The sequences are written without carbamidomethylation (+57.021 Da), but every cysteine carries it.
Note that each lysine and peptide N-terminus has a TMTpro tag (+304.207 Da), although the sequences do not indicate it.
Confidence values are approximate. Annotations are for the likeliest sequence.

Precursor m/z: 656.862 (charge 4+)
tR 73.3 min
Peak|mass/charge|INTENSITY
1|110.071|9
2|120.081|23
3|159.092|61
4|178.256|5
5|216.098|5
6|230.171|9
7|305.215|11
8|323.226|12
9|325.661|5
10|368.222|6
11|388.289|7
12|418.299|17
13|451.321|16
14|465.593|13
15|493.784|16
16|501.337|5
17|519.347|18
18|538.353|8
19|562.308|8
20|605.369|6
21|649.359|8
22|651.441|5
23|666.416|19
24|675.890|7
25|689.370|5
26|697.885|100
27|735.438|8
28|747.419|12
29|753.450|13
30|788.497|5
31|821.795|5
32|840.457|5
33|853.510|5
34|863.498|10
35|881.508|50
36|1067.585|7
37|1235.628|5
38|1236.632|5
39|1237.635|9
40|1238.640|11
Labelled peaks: 451.321 y1 +K, 493.784 y5 2+, 418.299 b1 +I, 519.347 b2 +T, 666.416 b3 +F, 753.450 b4 +S, 881.508 b5 +Q, 1067.585 b6 +W, 501.337 b2-H2O, 735.438 b4-H2O, 863.498 b5-H2O, 853.510 a5, 216.098 int(SQ), 120.081 F immonium, 159.092 W immonium, 305.215 intact tag
Top hit: ITFSQWVPLM[+15.9949]DESYRK
Confidence: 90%
Modified residues: oxidation on M10
Formula: C108[13C]14H188N24[15N]4O33S
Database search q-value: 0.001
Observed mass: 2623.419 Da
Order not shown by the fragments: V7-D11, E12-R15

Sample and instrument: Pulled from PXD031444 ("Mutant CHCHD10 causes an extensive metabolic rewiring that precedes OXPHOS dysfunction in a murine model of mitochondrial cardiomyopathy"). Organism of origin: Mus musculus. The sample: material: heart. Cleavage enzyme: trypsin. Instrument = Orbitrap Fusion Lumos; fragmentation = HCD.